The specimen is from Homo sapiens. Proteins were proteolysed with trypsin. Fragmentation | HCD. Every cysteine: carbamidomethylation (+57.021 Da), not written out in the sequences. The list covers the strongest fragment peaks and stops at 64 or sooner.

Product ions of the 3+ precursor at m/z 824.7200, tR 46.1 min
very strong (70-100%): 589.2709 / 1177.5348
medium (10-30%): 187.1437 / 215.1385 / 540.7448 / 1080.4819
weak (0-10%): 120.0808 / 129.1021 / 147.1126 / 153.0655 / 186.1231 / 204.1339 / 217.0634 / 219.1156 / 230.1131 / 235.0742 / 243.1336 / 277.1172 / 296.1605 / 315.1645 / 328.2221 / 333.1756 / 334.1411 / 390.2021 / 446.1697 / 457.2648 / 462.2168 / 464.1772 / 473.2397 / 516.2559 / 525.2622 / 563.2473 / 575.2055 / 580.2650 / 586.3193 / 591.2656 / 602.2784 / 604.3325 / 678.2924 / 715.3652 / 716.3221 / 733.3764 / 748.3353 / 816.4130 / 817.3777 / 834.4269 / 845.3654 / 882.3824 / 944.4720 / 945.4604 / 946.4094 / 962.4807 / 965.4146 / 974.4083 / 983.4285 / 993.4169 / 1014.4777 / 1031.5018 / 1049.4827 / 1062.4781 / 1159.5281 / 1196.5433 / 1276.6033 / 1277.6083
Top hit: TLLEFETQSM[+15.9949]VPPTGFSEEEGK
Confidence: 0.99
Modified residues: oxidation on M10
Matched intensity: 87%
Order taken from the database: T1-L2, S9-M10, G15-F16
Annotation:
y1 147.1126
y2 204.1339
y3 333.1756
y4 462.2168
y5 591.2656
y6 678.2924
y8 882.3824
y9 983.4285
y10 1080.4819
y10(2+) 540.7448
y11 1177.5348
y11(2+) 589.2709
y12 1276.6033
b2 215.1385
b3 328.2221
b4 457.2648
b5 604.3325
b6 733.3764
b7 834.4269
b8 962.4807
b10 1196.5433
y1-H2O 129.1021
y2-H2O 186.1231
y3-H2O 315.1645
y9-H2O 965.4146
y10-H2O 1062.4781
y11-H2O 1159.5281
y11-H2O(2+) 580.2650
b5-H2O 586.3193
b6-H2O 715.3652
b7-H2O 816.4130
b8-H2O 944.4720
b8-NH3 945.4604
b9-H2O 1031.5018
b11-H2O 1277.6083
a2 187.1437
internal-SM[+15.9949]-H2O 217.0634
internal-TQ 230.1131
internal-SM[+15.9949] 235.0742
internal-LE 243.1336
internal-EF 277.1172
internal-PPT 296.1605
internal-SM[+15.9949]V 334.1411
internal-LEF 390.2021
internal-TQSM[+15.9949] 464.1772
immonium F 120.0808